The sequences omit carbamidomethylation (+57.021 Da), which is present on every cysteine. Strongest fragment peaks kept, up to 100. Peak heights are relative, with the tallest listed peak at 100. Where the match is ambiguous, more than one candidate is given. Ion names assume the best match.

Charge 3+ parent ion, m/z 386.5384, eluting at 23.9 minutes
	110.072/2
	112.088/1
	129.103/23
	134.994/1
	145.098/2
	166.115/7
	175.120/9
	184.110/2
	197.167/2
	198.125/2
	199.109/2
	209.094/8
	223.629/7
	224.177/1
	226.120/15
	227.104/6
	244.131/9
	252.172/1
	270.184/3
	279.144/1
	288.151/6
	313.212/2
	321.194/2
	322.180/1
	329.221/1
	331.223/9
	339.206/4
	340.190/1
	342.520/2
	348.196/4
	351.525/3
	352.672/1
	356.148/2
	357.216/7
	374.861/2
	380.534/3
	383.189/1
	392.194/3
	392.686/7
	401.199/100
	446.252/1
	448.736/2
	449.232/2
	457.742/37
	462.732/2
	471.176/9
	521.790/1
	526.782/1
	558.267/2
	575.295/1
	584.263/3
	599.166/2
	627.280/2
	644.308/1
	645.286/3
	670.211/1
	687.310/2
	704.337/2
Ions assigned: {"y1": 175.120, "y2": 331.223, "y2++": 166.115, "y3": 446.252, "y3++": 223.629, "y4": 575.295, "y4++": 288.151, "y5": 704.337, "y5++": 352.672, "y6++": 401.199, "y7++": 457.742, "y8++": 521.790, "y8+++": 348.196, "b2": 244.131, "b3": 357.216, "y2-H2O": 313.212, "y4-NH3": 558.267, "y4-H2O++": 279.144, "y5-NH3": 687.310, "y6-H2O++": 392.194, "y6-NH3++": 392.686, "y7-H2O++": 448.736, "y7-NH3++": 449.232, "b2-H2O": 226.120, "b2-NH3": 227.104, "b3-H2O": 339.206, "b3-NH3": 340.190, "a3": 329.221, "p-H2O+++": 380.534, "int(PEE)": 356.148, "int(PEED)": 471.176, "int(PEEDR)": 627.280, "R-NH3 immonium": 112.088}
Best hit: DKIPEEDRR
Posterior probability: 99%
Also possible: none close
Precursor mass error: +8.4 ppm | Matched intensity: 78% | Cleavages seen: 8 of 8 | Organism: Homo sapiens | Residues the ladder does not order: none

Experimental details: Origin (species): Homo sapiens. The enzyme used for digestion was trypsin. Fragmented using HCD.